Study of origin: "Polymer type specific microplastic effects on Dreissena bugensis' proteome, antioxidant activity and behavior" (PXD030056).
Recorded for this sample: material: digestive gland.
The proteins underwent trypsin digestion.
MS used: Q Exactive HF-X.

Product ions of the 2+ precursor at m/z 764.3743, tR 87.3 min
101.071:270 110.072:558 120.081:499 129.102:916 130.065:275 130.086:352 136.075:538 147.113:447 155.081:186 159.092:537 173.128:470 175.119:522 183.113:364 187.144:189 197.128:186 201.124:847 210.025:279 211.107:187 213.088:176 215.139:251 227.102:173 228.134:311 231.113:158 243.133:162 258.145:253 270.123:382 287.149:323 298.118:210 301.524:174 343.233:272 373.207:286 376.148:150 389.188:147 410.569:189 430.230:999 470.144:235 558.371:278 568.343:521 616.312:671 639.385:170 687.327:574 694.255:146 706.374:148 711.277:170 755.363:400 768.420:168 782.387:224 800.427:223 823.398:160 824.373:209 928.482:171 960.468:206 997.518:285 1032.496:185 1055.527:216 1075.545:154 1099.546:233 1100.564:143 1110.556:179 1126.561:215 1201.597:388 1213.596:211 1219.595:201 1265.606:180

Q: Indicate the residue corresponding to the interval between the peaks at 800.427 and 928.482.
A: Spacing 128.055 -> glutamine (Q), residue mass 128.059.

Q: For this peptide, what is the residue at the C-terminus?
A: Lysine (K).

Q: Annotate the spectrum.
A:
mz,ion
101.071,a1
129.102,y1-H2O
130.086,y1-NH3
147.113,y1
159.092,imm. W
258.145,y2-H2O
287.149,a2
298.118,b2-NH3
373.207,y3
430.230,y4
616.312,y5
711.277,b6-NH3
755.363,precursor-H2O^2
800.427,y7
824.373,b7-NH3
928.482,y8
1099.546,y10
1213.596,y11

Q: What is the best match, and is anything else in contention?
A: QWNGNQLAWGPEK (prob. 99%)

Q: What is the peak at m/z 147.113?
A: The ion y1 accounts for m/z 147.113: the last residue (K), charge 1+.

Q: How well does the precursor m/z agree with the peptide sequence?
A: The calculated value is m/z 764.3706, and the resulting error is +4.9 ppm.

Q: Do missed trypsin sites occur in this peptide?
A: Missed cleavages: none.